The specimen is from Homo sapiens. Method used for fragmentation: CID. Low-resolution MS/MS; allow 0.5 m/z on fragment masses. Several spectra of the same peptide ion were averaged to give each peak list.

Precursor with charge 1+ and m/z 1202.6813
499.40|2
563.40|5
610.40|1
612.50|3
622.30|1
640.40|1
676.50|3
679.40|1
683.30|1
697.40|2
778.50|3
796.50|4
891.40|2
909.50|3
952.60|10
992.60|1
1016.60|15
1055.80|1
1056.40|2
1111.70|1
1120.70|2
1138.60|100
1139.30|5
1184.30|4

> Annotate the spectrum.
y6 (676.50), y10 (1016.60), b9 (796.50), b9-18 (778.50)

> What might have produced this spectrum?
ADGLAVIGVLM[+15.9949]K [0.99]

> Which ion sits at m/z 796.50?
m/z 796.50 is assigned as b9, that is, the first 9 residues (ADGLAVIGV), charge 1+.

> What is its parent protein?
Carbonic anhydrase 1 (CA1, P00915), residues 139 to 150.

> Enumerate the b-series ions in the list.
b9.